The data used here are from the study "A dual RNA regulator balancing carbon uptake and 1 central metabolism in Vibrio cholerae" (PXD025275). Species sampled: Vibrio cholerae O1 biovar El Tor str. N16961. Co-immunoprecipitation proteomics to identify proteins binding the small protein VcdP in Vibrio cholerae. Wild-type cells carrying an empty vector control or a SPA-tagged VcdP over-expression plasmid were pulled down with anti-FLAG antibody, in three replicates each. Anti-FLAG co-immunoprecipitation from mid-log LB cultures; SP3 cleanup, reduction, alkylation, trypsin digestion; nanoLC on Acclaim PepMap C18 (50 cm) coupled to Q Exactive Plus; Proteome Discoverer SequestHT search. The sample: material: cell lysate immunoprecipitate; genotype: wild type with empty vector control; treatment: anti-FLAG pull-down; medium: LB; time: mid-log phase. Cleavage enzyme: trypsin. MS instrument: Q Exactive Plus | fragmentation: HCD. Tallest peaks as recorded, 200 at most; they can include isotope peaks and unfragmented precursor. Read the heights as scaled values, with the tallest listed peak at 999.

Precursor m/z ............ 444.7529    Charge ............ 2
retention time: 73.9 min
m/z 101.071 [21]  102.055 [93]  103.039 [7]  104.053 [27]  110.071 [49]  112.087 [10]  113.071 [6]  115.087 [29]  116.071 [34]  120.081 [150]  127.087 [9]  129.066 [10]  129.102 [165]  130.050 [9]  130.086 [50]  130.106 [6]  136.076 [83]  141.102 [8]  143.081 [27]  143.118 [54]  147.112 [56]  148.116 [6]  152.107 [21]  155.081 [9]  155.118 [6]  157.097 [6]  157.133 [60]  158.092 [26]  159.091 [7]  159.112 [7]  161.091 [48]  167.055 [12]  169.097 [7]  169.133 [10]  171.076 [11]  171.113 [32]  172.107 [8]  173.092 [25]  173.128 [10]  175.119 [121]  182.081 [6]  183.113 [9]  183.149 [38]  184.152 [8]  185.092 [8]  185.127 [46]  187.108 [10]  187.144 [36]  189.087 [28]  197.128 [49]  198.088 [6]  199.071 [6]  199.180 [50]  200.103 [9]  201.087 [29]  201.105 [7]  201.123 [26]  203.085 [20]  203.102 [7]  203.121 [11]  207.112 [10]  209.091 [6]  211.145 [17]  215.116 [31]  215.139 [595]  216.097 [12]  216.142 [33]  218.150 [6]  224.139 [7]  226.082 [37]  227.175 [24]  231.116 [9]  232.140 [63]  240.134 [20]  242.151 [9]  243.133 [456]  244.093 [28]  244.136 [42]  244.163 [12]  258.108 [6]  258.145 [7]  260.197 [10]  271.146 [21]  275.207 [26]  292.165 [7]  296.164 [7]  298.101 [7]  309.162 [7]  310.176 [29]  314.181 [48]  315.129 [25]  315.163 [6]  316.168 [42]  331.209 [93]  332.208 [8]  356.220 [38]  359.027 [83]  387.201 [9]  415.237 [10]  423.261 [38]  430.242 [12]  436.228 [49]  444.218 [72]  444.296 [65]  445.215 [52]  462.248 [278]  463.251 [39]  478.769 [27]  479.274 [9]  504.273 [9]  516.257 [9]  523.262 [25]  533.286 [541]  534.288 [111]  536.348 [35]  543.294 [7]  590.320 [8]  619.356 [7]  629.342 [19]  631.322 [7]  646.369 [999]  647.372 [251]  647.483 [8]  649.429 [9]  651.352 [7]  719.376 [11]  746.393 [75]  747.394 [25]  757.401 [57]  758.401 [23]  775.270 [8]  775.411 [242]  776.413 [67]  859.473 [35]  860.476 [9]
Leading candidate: LELAMVGR - 0.99
Modifications: none
Neutral mass: 887.491 Da
Labelled peaks: 175.119 y_1, 232.140 y_2, 331.209 y_3, 462.248 y_4, 533.286 y_5, 646.369 y_6, 775.411 y_7, 243.133 b_2, 356.220 b_3, 158.092 y_1-NH3, 215.116 y_2-NH3, 314.181 y_3-NH3, 516.257 y_5-NH3, 629.342 y_6-NH3, 757.401 y_7-H2O, 215.139 a_2, 129.102 int VG-CO, 157.097 int VG, 157.133 int LA-CO, 185.127 int LA, 203.085 int AM, 203.121 int MV-CO, 231.116 int MV, 316.168 int LAM, 415.237 int LAMV, 102.055 immonium E, 104.053 immonium M, 112.087 immonium R-NH3, 130.106 int VG-CO 13C, 216.142 a_2 13C, 244.136 b_2 13C, 332.208 y_3 13C, 463.251 y_4 13C, 534.288 y_5 13C, 647.372 y_6 13C, 758.401 y_7-H2O 13C, 776.413 y_7 13C